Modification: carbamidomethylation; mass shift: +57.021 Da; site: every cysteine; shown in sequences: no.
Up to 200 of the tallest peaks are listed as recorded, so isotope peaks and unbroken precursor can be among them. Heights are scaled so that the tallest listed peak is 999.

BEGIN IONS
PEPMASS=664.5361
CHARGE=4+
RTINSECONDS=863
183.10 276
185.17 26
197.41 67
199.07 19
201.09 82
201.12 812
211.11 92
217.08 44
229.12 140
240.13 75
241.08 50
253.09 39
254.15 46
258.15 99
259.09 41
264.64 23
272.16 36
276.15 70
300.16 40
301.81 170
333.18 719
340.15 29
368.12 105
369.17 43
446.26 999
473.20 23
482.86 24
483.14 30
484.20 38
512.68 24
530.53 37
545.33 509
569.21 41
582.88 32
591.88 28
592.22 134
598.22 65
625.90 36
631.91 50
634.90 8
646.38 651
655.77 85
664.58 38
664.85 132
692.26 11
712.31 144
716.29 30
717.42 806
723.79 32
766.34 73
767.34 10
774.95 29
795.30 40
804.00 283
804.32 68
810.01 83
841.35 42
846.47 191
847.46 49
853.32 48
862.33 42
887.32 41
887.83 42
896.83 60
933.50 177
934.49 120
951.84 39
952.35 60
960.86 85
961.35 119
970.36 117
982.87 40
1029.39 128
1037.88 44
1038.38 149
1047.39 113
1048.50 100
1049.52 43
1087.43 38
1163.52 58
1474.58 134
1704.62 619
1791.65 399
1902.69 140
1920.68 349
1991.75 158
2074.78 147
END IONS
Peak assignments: 199.07 int. SE-H2O; 201.09 int. EA; 201.12 a2; 211.11 b2-H2O; 217.08 int. SE; 229.12 b2; 241.08 int. EE-H2O; 253.09 int. HD; 254.15 int. ATV-H2O; 258.15 y2-H2O; 259.09 int. EE; 272.16 int. ATV; 276.15 y2; 300.16 int. IGE; 333.18 y3; 340.15 b3-H2O; 446.26 y4; 545.33 y5; 646.38 y6; 712.31 b6-H2O; 717.42 y7; 795.30 b13-H2O²⁺; 804.32 b13²⁺; 841.35 b7-H2O; 846.47 y8; 853.32 b14-NH3²⁺; 896.83 b15-NH3²⁺; 933.50 y9; 960.86 b16-H2O²⁺; 961.35 b16-NH3²⁺; 1047.39 b18-NH3²⁺; 1048.50 y10; 1474.58 b12-H2O; 1704.62 b14-H2O; 1791.65 b15-H2O; 1920.68 b16-H2O; 1991.75 b17-H2O
Assignment: EVEEKDEEHDDHDDSEATVIGEK
Assignment confidence: fairly high, 90%
Modified residues: none
Formula: C107H163N29O50
Matched intensity: 70%
Cleavages seen: 10 of 22
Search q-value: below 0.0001
From protein: Uncharacterized protein (SMACR_03496, A0A8S8ZK45)
Residues: 62-84

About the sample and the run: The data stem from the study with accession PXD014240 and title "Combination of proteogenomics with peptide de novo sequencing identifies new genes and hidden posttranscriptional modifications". This one is from Sordaria macrospora. Sample details: strain: R19027 (wild type); genotype: wild type; genome: PRJNA391581; material: mycelium; time: 7 days; medium: BMM liquid medium; method: trypsin digestion, pH 8. The protease here was trypsin.